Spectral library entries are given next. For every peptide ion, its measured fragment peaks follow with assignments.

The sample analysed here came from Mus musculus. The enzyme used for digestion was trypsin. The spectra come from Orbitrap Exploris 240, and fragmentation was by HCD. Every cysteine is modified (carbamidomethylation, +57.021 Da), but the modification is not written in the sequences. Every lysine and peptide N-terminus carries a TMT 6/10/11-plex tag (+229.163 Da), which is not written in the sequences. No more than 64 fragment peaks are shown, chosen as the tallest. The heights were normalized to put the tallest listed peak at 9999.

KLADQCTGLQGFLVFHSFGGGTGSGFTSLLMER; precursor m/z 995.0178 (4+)
110.071/9999 <immonium H>
120.081/6401 <immonium F>
175.119/1854 <y1>
225.098/1114 <int. HS>
230.169/620 <tag ion>
257.139/944 <int. FH-CO>
285.134/1404 <int. FH>
372.166/834 <int. FHS>
386.278/560 <b3++>
435.202/600 <y3>
443.792/6230 <b4++>
507.821/1010 <b5++>
544.304/2168
548.286/796 <y4>
573.839/1512
587.428/527 <b1>
587.837/1776 <b6++>
624.363/569
638.360/1554 <b7++>
657.866/523 <b8-H2O++>
666.871/5908 <b8++>
709.415/1507
723.413/4160 <b9++>
731.927/774
748.401/847 <y6>
759.088/715
773.443/629
778.433/586 <b10-H2O++>
781.760/811
787.442/4948 <b10++>
787.764/721 <b17+++>
788.099/1185 <b17+++ M+1>
807.442/702 <b11-NH3++>
815.451/563
815.953/9115 <b11++>
849.449/1050 <y7>
866.978/549
875.490/3840
880.975/809 <b12-NH3++>
886.577/1634 <b4>
888.987/513
889.488/7704 <b12++>
911.931/630 <y18-H2O++>
920.935/1170 <y18++>
932.032/763
937.518/654 <b13-NH3++>
946.029/5693 <b13++>
990.764/895 <precursor-NH3++++>
991.015/929 <precursor-NH3++++ M+1>
1014.637/547 <b5>
1053.539/1172 <y9>
1069.102/763 <b15++>
1100.617/821
1140.572/770 <y10>
1197.593/1704 <y11>
1298.640/817 <y12>
1355.661/1032 <y13>
1412.683/1595 <y14>
1445.821/674 <b9>
1469.705/4382 <y15>
1616.774/2995 <y16>
1703.804/3823 <y17>
1840.865/959 <y18>
1988.936/540
Certainty: confident, 99%